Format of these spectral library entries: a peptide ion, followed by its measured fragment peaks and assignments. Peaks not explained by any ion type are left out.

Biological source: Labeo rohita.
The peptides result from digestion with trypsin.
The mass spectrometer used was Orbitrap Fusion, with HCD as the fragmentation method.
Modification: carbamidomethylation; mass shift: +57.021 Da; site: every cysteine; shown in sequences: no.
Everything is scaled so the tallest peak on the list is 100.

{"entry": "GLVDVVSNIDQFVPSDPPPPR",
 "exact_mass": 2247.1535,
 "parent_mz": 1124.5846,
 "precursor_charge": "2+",
 "mz_values": [143.116,171.111,175.118,187.107,215.099,270.179,272.171,314.168,369.222,385.205,456.279,466.272,484.273,546.302,555.347,563.325,583.337,652.358,862.433,897.500,961.495,1108.571,1236.612,1270.617,1351.654,1386.700,1465.740,1578.758,1665.795,1765.847],
 "intensity_values": [3,3,2,2,3,3,1,3,4,10,5,4,12,2,2,100,4,2,33,4,5,4,3,2,7,1,2,2,3,1],
 "label": ["a(2)","b(2)","y(1)","int VS","int VD","b(3)","y(2)","int VDV","y(3)","b(4)","a(5)","y(4)","b(5)","y(5)-NH3","a(6)","y(5)","b(6)","b(7)-H2O","y(8)","b(9)","y(9)","y(10)","y(11)","b(12)-NH3","y(12)","b(13)","b(14)-H2O","y(14)","y(15)","b(17)-NH3"]}
Reliability: very strong

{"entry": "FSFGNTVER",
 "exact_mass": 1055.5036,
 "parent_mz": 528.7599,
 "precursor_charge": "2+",
 "mz_values": [102.054,120.079,173.127,175.117,201.121,205.096,207.111,217.097,235.106,273.118,304.159,403.228,504.274,618.315,657.324,658.313,675.336,805.377,822.402,891.423,909.433],
 "intensity_values": [4,100,4,17,3,3,44,4,17,3,5,5,9,14,3,6,56,4,52,4,34],
 "label": ["imm(E)","imm(F)","int TV-CO","y(1)","int TV","int FG","a(2)","b(2)-H2O","b(2)","int GNT","y(2)","y(3)","y(4)","y(5)","y(6)-H2O","y(6)-NH3","y(6)","y(7)-NH3","y(7)","y(8)-H2O","y(8)"]}
Reliability: very strong

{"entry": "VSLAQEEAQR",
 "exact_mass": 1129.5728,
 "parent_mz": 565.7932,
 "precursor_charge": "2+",
 "mz_values": [101.070,102.054,159.112,169.096,175.118,187.106,282.180,303.176,374.212,632.296,760.353,831.389,944.471,1031.510],
 "intensity_values": [20,18,14,16,49,45,26,95,21,57,66,100,28,23],
 "label": ["imm(Q)","imm(E)","a(2)","b(2)-H2O","y(1)","b(2)","b(3)-H2O","y(2)","y(3)","y(5)","y(6)","y(7)","y(8)","y(9)"]}
Reliability: very strong

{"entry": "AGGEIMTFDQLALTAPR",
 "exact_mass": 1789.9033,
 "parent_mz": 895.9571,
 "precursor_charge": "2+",
 "mz_values": [102.054,120.080,175.117,186.085,187.070,242.148,243.132,244.091,272.169,287.133,297.117,300.153,315.127,343.205,357.176,400.216,428.211,444.252,557.335,628.370,642.279,741.461,807.368,869.510,984.534,1131.602,1232.649,1345.674,1363.691,1476.764],
 "intensity_values": [4,14,13,12,20,7,6,21,28,16,9,11,68,32,12,29,23,28,28,30,8,13,8,25,48,67,100,10,82,18],
 "label": ["imm(E)","imm(F)","y(1)","b(3)","int GE","int QL","int EI","int DQ","y(2)","a(4)","b(4)-H2O","int GEI","b(4)","y(3)","int DQL","a(5)","b(5)","y(4)","y(5)","y(6)","b(7)-H2O","y(7)","b(8)","y(8)","y(9)","y(10)","y(11)","y(12)-H2O","y(12)","y(13)"]}
Reliability: very strong

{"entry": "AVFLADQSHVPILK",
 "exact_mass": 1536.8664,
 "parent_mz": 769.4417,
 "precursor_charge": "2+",
 "mz_values": [110.070,120.080,129.101,130.085,143.117,147.112,171.112,233.164,260.195,261.158,300.155,318.180,373.280,431.261,470.331,554.311,610.849,684.380,793.486,832.425,921.556,969.466,1036.569,1040.544,1068.538,1107.603,1220.683,1367.751],
 "intensity_values": [15,69,35,12,50,26,30,18,27,19,13,69,8,15,100,11,16,26,12,10,10,17,32,11,32,53,15,11],
 "label": ["imm(H)","imm(F)","y(1)-H2O","y(1)-NH3","a(2)","y(1)","b(2)","int FL-CO","y(2)","int FL","int LAD","b(3)","y(3)","b(4)","y(4)","y(10)++","y(11)++","y(12)++","y(7)","b(8)","y(8)","b(9)","y(9)","a(10)","b(10)","y(10)","y(11)","y(12)"]}
Reliability: very strong